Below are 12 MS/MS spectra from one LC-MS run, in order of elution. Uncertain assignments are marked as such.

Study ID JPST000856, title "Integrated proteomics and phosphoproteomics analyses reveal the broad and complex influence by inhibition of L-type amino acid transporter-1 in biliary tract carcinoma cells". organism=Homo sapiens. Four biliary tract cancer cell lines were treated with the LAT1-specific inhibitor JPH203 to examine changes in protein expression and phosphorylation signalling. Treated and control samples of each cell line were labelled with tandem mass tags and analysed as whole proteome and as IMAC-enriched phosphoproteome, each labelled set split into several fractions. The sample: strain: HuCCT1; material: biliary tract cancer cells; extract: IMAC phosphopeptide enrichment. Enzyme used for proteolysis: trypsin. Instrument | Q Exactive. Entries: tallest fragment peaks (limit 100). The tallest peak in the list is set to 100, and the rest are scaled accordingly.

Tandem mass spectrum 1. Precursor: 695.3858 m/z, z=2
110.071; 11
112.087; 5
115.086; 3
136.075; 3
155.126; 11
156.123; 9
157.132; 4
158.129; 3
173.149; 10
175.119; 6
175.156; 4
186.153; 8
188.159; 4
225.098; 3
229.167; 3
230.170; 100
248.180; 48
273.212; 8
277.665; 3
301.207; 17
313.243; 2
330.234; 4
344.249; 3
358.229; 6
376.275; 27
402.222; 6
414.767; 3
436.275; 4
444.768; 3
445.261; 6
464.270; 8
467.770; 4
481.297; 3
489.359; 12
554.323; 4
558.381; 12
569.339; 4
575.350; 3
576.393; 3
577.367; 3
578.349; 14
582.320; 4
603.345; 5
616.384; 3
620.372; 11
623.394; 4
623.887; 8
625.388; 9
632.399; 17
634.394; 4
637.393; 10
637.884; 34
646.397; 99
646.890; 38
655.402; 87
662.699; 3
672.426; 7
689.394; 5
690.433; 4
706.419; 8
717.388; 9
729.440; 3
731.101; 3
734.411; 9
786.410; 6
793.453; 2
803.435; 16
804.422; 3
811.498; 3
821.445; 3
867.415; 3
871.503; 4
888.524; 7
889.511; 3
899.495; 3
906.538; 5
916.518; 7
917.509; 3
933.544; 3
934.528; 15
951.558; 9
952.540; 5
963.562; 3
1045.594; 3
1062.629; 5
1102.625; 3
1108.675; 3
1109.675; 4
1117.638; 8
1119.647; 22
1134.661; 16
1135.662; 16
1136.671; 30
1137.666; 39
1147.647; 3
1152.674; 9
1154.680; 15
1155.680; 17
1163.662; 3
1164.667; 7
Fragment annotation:
112.09: imm(R-NH3)
136.08: imm(Y)
230.17: tag ion
273.21: a1
301.21: b1
376.28: y1
402.22: b5-H3PO4^2
414.77: y5-H3PO4^2
436.28: a2
464.27: b2
489.36: y2
558.38: y3-H3PO4
603.35: b3-NH3
620.37: b3
646.40: precursor-H3PO4^2
672.43: y4-H3PO4
706.42: a4
717.39: b4-NH3
734.41: b4
803.44: b5-H3PO4
916.52: b6-H3PO4
Leading candidate: [TMT6plex]-AYRNS[Phospho]IK[TMT6plex], probability 99%

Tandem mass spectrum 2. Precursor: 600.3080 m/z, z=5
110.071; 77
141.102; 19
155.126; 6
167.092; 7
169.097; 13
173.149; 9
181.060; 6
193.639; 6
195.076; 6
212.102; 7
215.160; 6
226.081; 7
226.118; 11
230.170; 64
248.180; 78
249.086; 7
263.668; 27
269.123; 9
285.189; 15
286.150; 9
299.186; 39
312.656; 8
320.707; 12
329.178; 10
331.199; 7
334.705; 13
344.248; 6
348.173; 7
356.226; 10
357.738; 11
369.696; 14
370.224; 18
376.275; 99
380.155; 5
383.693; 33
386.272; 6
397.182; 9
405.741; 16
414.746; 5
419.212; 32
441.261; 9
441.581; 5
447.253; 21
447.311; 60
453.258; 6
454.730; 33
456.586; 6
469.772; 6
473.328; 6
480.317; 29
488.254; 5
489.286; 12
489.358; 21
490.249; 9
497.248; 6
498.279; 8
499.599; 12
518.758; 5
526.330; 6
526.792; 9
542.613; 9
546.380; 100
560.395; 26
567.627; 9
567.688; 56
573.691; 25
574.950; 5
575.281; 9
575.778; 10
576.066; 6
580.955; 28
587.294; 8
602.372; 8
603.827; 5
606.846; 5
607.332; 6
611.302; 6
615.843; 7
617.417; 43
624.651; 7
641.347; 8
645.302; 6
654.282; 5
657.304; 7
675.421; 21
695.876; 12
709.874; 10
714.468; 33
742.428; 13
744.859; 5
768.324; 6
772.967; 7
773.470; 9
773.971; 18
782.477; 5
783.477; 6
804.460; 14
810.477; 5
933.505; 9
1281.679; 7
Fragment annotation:
110.07: imm(H)
141.10: int PA-CO
169.10: int PA
193.64: b1^2
212.10: int NP
226.12: int PAG
230.17: tag ion
263.67: b3-H3PO4^2
269.12: int PGGG
299.19: b4-H3PO4^2
312.66: b3^2
334.71: b5-H3PO4^2
348.17: b4^2
357.74: y5^2
370.22: b6-H3PO4^2
376.28: y1
383.69: b5^2
386.27: b1
397.18: int PGGGQ
405.74: b7-H3PO4^2
419.21: b6^2
441.26: b8-H3PO4^2
454.73: b7^2
469.77: b9-H3PO4^2
489.36: y2
490.25: b8^2
498.28: b10-H3PO4^2
518.76: b9^2
526.33: b3-H3PO4
526.79: b11-H3PO4^2
546.38: y3
575.78: b11^2
611.30: b12^2
617.42: y4
641.35: b14-H3PO4^2
657.30: b21^3
709.87: b15-H3PO4^2
714.47: y5
810.48: b7-H3PO4
1281.68: b14-H3PO4
Leading candidate: [TMT6plex]-RAS[Phospho]AAAAAGGGATGHPGGGQGAENPAGLK[TMT6plex], probability 99%

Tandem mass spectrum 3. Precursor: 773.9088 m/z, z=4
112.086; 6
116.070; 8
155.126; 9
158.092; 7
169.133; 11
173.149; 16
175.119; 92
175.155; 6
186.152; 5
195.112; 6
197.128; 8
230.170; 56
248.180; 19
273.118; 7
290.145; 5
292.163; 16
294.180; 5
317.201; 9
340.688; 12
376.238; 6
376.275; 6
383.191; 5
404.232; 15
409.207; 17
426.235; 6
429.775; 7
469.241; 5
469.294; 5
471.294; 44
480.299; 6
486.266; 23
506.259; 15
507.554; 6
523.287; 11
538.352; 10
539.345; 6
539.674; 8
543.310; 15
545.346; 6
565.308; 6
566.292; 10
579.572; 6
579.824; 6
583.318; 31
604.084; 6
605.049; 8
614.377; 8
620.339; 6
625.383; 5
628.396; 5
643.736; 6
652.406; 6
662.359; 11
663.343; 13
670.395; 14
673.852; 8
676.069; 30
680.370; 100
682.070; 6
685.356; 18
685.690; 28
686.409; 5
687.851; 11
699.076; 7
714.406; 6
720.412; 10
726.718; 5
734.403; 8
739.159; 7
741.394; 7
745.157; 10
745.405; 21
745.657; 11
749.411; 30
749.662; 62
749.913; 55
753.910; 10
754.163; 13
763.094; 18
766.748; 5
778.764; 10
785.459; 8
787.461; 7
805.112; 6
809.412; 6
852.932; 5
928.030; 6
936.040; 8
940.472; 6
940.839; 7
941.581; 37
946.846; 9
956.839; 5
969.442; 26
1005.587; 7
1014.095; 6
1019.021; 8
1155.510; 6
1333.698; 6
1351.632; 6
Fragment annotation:
112.09: imm(R-NH3)
158.09: y1-NH3
169.13: int PV-CO
175.12: y1
195.11: y3^2
197.13: int PV
230.17: tag ion
273.12: y2-NH3
290.15: y2
292.16: y5^2
294.18: int PVP
317.20: b1
340.69: y6^2
376.24: a2
383.19: int PVAD
404.23: b2
409.21: int PPVD
429.78: b4^2
469.24: y4-NH3
471.29: b5-H3PO4^2
486.27: y4
506.26: int PPPVD
565.31: y5-H2O
566.29: y5-NH3
583.32: y5
662.36: y6-H2O
663.34: y6-NH3
680.37: y6
685.36: y18^3
685.69: y18^3 13C
749.41: precursor-H3PO4^4
749.66: precursor-H3PO4^4 13C
749.91: precursor-H3PO4^4 13C2
809.41: y7
941.58: b5-H3PO4
969.44: y8
1019.02: y18-NH3^2
1155.51: y10
1351.63: y12
Leading candidate: [TMT6plex]-SSPK[TMT6plex]T[Phospho]PPRRPVPVADC[Carbamidomethyl]EPPPVDR, probability 99%

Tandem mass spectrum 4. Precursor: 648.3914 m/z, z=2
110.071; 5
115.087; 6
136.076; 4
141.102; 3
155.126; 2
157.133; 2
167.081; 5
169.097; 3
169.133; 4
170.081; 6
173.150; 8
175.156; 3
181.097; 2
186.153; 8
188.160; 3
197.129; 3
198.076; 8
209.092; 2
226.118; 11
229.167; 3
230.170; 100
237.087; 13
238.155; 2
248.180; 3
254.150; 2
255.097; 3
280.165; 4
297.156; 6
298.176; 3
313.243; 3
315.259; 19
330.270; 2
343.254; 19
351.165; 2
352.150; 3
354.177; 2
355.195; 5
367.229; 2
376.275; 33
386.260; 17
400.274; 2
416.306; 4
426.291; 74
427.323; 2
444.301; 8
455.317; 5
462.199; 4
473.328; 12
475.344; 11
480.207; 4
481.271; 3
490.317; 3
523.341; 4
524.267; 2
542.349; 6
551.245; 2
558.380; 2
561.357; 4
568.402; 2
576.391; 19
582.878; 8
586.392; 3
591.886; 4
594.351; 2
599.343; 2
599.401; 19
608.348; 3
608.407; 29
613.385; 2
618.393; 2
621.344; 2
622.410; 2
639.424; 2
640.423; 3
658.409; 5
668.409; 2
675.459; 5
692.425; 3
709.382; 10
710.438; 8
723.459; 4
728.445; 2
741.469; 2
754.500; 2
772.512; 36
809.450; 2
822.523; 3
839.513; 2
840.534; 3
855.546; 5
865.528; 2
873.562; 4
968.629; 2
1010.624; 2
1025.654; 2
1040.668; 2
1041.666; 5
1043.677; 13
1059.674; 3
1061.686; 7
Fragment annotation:
230.17: tag ion
280.17: int PVT-H2O
298.18: int PVT
315.26: a1
343.25: b1
376.28: y1
426.29: b2-H3PO4
475.34: y2
523.34: b3-H3PO4
524.27: b2
558.38: y3-H2O
576.39: y3
599.40: precursor-H3PO4^2
622.41: b4-H3PO4
675.46: y4
723.46: b5-H3PO4
754.50: y5-H2O
772.51: y5
822.52: b6-H3PO4
855.55: y6-H3PO4
Leading candidate: [TMT6plex]-IT[Phospho]PVTVK[TMT6plex], probability 99%

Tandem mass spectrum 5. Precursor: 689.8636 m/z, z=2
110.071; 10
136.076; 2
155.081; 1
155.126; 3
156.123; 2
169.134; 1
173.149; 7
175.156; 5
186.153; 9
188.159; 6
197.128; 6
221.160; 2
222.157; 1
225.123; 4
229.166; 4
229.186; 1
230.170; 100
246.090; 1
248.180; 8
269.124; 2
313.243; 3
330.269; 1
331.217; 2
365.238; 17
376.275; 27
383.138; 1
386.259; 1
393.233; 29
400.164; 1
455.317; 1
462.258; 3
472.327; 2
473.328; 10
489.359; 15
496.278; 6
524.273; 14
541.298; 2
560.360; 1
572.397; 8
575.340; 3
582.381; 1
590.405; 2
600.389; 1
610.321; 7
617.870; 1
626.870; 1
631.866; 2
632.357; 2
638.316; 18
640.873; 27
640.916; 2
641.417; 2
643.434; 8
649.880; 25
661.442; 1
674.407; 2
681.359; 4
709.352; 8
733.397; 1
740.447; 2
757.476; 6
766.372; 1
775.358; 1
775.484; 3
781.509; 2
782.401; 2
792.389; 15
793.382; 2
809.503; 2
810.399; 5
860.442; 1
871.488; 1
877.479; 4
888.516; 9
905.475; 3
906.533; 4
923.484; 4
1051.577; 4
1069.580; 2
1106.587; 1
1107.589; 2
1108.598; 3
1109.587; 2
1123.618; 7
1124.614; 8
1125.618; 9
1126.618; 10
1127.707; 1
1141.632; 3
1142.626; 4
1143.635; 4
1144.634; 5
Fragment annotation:
136.08: imm(Y)
230.17: tag ion
365.24: a1
376.28: y1
393.23: b1
472.33: y2-NH3
489.36: y2
496.28: a2
524.27: b2
572.40: y3-H3PO4
610.32: a3
638.32: b3
640.87: precursor-H3PO4^2
643.43: y4-H3PO4
681.36: a4
709.35: b4
757.48: y5-H3PO4
792.39: b5-H3PO4
888.52: y6-H3PO4
905.48: b6-H3PO4
Leading candidate: [TMT6plex]-YMNAT[Phospho]LK[TMT6plex], probability 99%

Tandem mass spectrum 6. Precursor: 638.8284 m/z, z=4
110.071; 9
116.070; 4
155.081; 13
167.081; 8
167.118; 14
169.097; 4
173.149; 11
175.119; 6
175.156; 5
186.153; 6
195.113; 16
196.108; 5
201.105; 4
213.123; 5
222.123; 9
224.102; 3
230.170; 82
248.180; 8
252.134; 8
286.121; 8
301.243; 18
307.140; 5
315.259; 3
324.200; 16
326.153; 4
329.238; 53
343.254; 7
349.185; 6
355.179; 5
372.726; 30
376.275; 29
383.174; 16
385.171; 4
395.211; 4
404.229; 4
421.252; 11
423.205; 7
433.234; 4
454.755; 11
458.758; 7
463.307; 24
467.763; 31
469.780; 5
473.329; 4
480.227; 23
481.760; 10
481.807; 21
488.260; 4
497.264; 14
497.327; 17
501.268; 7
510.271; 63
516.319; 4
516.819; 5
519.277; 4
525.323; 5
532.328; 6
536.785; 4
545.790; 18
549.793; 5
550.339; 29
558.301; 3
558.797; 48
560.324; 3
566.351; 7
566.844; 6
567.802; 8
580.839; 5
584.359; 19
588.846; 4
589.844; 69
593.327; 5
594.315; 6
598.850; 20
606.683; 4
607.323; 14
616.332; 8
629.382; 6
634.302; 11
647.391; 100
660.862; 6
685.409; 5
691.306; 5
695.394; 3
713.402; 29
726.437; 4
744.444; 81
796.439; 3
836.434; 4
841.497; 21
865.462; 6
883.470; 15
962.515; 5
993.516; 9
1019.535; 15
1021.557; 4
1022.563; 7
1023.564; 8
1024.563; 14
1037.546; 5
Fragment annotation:
230.17: tag ion
252.13: int PGP
286.12: int PMG
301.24: a1
324.20: y4^2
326.15: int PPM
329.24: b1
349.19: int PGPP
372.73: y5^2
376.28: y1
383.17: int PPMG
385.17: int PASE
421.25: y6^2
423.21: int PPPM
463.31: y2
469.78: y7^2
480.23: int PPPMG
497.33: b3
532.33: y3-H2O
550.34: y3
566.35: b4-H2O
584.36: b4
629.38: y4-H2O
647.39: y4
660.86: y11^2
685.41: a5
695.39: b5-H2O
713.40: b5
726.44: y5-H2O
744.44: y5
796.44: b6-H2O
841.50: y6
883.47: b7-H3PO4
1037.55: b9-H3PO4
Leading candidate: [TMT6plex]-VPASETS[Phospho]PGPPPMGPPPPSSK[TMT6plex], probability 75% / [TMT6plex]-VPASET[Phospho]SPGPPPMGPPPPSSK[TMT6plex], probability 20%

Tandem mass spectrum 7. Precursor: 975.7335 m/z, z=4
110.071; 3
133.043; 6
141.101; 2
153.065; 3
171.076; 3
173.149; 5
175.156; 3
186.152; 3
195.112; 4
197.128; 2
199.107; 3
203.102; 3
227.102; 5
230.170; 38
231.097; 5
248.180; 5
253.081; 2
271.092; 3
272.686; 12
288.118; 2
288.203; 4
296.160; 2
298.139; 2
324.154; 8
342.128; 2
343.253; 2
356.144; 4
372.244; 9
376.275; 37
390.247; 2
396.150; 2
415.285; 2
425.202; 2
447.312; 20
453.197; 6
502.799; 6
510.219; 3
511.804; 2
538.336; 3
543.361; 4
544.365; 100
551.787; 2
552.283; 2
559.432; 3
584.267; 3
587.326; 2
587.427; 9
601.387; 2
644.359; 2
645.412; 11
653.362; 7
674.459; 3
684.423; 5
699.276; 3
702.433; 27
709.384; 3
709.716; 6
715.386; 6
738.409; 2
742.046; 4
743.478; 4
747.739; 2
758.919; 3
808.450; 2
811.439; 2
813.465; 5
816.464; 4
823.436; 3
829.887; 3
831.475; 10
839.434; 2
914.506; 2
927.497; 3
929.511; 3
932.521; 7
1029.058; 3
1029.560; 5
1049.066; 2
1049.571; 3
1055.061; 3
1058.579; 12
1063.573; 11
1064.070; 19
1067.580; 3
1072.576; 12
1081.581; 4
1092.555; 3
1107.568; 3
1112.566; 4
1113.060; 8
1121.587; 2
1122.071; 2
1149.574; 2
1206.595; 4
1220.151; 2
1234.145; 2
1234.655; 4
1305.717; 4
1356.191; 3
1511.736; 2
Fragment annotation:
133.04: imm(C(cam))
195.11: int PP
199.11: int TP
203.10: int TE-CO
227.10: int PE
230.17: tag ion
231.10: int TE
272.69: y3^2
288.12: int TEG
298.14: int PEA
324.15: int PPE
356.14: int PEE
372.24: b3-H3PO4^2
376.28: y1
447.31: y2
453.20: int PPEE
502.80: b5-H3PO4^2
510.22: int PPEEG
544.37: y3
551.79: b5^2
559.43: a1
587.43: b1
645.41: y4
653.36: b8-H3PO4^2
674.46: b2
684.42: y5-H2O
702.43: y5
738.41: b10-H3PO4^2
743.48: b3-H3PO4
813.47: a3
816.46: b11-H3PO4^2
831.48: y6
914.51: y7-H2O
929.51: b13-H3PO4^2
932.52: y7
1029.06: b16-H3PO4^2
1029.56: b16-H3PO4^2 13C
1072.58: b17-H3PO4^2
1092.56: y8
1112.57: b17-H2O^2
1113.06: b17-NH3^2
1149.57: y9
1206.60: y10
1234.15: b20-H3PO4^2
1234.66: b20-H3PO4^2 13C
1305.72: b8-H3PO4
Leading candidate: [TMT6plex]-K[TMT6plex]SS[Phospho]FNVSDVARPEAAGSPPEEGGC[Carbamidomethyl]TEGTPAK[TMT6plex], probability 95% / [TMT6plex]-K[TMT6plex]S[Phospho]SFNVSDVARPEAAGSPPEEGGC[Carbamidomethyl]TEGTPAK[TMT6plex], probability 5%

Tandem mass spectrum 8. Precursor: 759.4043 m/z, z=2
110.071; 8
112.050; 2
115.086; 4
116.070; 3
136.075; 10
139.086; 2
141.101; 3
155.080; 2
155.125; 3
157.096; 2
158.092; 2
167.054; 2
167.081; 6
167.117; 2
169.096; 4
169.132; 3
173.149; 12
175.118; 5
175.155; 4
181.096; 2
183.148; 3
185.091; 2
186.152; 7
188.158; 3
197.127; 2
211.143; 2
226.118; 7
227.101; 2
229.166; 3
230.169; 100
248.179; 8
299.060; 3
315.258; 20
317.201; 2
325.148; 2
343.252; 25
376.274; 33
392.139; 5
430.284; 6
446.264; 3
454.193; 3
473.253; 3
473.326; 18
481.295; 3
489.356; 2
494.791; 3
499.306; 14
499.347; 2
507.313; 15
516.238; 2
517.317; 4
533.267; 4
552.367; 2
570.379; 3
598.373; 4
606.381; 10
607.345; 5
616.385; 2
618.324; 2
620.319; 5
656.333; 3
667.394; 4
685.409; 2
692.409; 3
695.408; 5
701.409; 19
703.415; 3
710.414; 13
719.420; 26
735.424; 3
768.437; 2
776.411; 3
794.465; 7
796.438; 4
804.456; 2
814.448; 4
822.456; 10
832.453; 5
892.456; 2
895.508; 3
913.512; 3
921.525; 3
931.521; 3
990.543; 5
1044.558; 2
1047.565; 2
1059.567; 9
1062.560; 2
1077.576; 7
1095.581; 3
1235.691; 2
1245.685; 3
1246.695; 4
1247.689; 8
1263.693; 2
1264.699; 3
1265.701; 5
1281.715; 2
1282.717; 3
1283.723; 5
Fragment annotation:
230.17: tag ion
315.26: a1
343.25: b1
376.27: y1
430.28: b2
499.31: b3-H3PO4
507.31: y2
598.37: b4-H3PO4
606.38: y3
685.41: b5-H3PO4
710.41: precursor-H3PO4^2
735.42: y4
814.45: b6-H3PO4
822.46: y5
913.51: b7-H3PO4
921.53: y6
990.54: y7-H3PO4
1044.56: b8-H3PO4
1077.58: y8-H3PO4
Leading candidate: [TMT6plex]-ISS[Phospho]VSEVMK[TMT6plex], probability 70% / [TMT6plex]-ISSVS[Phospho]EVMK[TMT6plex], probability 25%

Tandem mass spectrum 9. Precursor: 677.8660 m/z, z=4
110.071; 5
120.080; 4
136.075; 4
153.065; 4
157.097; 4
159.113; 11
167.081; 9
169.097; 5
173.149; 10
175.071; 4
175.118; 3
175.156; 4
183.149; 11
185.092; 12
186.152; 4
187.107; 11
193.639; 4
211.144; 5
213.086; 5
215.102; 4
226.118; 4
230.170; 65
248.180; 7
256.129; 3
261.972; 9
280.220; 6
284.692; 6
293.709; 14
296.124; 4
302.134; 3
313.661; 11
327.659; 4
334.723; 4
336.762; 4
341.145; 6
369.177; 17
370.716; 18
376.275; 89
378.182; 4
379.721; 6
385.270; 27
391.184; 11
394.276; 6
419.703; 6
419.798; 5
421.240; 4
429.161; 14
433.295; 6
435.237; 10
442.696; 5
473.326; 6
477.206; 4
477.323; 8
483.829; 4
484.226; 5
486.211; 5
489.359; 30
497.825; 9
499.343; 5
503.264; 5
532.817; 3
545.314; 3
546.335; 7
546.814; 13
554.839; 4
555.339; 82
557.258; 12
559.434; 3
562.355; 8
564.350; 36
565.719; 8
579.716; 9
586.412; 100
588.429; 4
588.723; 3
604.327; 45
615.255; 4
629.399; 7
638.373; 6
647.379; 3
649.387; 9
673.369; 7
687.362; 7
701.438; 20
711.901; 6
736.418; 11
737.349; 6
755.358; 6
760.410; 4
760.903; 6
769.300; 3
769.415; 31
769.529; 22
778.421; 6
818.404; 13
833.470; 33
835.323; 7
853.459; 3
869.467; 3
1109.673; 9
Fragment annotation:
157.10: int PS-CO
159.11: int VS-CO
167.08: int PS-H2O
169.10: int VS-H2O
175.07: int SS
183.15: int PL-CO
185.09: int PS
187.11: int VS
211.14: int PL
213.09: int DP
215.10: int DV
226.12: int PQ
230.17: tag ion
293.71: y3^2
302.13: int DVS
341.15: int PQD
376.28: y1
385.27: b3-H3PO4^2
429.16: int DPSE
489.36: y2
497.83: b5-H3PO4^2
546.81: b5^2
555.34: b6-H3PO4^2
559.43: a1
586.41: y3
604.33: b6^2
647.38: b8-H3PO4^2
687.36: b8-H2O^2
701.44: y4
711.90: b9-H3PO4^2
769.42: b10-H3PO4^2
769.53: b3-H3PO4
818.40: b10^2
1109.67: b6-H3PO4
Leading candidate: [TMT6plex]-K[TMT6plex]LS[Phospho]PQDPSEDVSSVDPLK[TMT6plex], probability 99%

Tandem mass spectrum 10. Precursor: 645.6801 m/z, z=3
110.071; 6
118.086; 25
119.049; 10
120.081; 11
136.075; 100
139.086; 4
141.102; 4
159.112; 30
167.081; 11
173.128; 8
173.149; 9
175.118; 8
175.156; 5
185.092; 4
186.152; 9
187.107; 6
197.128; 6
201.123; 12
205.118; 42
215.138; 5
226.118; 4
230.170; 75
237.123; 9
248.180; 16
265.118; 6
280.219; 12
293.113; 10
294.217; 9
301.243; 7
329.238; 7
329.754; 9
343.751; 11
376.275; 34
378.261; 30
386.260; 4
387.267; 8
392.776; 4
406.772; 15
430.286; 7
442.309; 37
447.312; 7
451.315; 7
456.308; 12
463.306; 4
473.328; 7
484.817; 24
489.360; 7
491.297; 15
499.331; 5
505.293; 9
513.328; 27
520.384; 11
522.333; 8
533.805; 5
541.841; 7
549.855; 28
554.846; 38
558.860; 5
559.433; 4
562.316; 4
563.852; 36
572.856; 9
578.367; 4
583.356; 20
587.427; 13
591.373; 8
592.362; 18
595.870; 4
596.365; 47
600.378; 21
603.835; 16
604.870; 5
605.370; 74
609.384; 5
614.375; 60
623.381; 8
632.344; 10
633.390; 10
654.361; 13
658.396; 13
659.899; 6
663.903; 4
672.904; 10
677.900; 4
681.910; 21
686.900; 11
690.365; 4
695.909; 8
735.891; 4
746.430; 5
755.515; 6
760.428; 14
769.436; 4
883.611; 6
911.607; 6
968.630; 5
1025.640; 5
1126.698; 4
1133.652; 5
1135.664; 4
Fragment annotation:
118.09: y1
136.08: imm(Y)
187.11: y2-H2O
205.12: y2
230.17: tag ion
294.22: b1^2
343.75: b2^2
378.26: b3-H3PO4^2
406.77: b4-H3PO4^2
456.31: b5-H3PO4^2
484.82: b6-H3PO4^2
505.29: b5^2
513.33: b7-H3PO4^2
533.81: b6^2
559.43: a1
562.32: b7^2
563.85: b8-H3PO4^2
587.43: b1
603.84: b8-H2O^2
614.38: b9-H3PO4^2
654.36: b9-H2O^2
695.91: b10-H3PO4^2
735.89: b10-H2O^2
755.52: b3-H3PO4
760.43: b11-H3PO4^2
911.61: b5-H3PO4
968.63: b6-H3PO4
1025.64: b7-H3PO4
1126.70: b8-H3PO4
Leading candidate: [TMT6plex]-K[TMT6plex]VS[Phospho]GVGGTTYEISV, probability 99%

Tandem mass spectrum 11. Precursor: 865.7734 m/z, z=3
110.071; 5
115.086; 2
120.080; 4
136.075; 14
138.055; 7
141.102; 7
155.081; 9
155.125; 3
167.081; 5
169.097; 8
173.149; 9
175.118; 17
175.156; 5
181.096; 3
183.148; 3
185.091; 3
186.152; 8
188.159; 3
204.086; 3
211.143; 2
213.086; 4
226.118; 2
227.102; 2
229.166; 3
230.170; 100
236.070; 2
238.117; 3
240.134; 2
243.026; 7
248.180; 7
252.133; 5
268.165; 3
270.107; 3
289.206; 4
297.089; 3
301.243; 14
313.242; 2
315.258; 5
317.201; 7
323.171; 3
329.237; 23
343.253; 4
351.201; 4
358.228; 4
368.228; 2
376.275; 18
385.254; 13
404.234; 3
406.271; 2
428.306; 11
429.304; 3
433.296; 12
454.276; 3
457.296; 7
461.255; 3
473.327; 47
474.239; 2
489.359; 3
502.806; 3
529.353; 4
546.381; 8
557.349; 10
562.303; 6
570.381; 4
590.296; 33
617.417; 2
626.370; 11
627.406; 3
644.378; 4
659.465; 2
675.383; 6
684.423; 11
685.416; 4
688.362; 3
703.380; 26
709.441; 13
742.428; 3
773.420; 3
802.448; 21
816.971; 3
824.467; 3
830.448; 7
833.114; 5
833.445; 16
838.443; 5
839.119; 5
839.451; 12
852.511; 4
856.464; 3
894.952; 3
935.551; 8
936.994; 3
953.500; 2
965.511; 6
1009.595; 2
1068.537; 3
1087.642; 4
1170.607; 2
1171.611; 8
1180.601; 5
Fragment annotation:
120.08: imm(F)
136.08: imm(Y)
230.17: tag ion
301.24: a1
329.24: b1
376.28: y1
428.31: b2
433.30: y2
529.35: a3
546.38: y3
557.35: b3
626.37: b4-H3PO4
709.44: y4
824.47: y5
830.45: y10^2
833.11: precursor-H3PO4^3
838.44: b6-H3PO4
894.95: b12-H3PO4^2
1068.54: y7
Leading candidate: [TMT6plex]-VVES[Phospho]PDFSK[TMT6plex]DEDYLGK[TMT6plex], probability 80% / [TMT6plex]-VVESPDFS[Phospho]K[TMT6plex]DEDYLGK[TMT6plex], probability 10%

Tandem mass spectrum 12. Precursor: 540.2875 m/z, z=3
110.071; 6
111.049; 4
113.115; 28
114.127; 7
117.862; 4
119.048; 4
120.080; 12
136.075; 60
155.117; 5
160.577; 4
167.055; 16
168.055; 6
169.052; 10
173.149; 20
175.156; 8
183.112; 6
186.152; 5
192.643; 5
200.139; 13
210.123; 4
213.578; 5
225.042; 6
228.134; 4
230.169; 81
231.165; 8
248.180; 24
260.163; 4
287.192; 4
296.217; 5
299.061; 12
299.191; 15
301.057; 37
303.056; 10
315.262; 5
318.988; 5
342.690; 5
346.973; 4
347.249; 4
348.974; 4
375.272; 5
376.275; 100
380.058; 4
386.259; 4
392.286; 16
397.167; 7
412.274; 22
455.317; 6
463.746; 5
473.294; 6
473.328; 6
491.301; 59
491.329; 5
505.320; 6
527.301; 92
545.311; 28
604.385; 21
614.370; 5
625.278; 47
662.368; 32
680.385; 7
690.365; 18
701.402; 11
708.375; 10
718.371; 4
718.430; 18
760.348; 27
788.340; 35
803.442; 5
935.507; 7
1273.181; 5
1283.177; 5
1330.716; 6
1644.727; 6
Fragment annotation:
136.08: imm(Y)
200.14: int LN-CO
228.13: int LN
230.17: tag ion
376.28: y1
397.17: b1
412.27: b2-H3PO4
473.29: y2-H2O
491.30: y2
527.30: b3-H3PO4
604.39: y3
625.28: b3
690.37: b4-H3PO4
701.40: y4-NH3
718.43: y4
760.35: a4
788.34: b4
803.44: b5-H3PO4
Leading candidate: [TMT6plex]-S[Phospho]LDYLNLDK[TMT6plex], probability 99%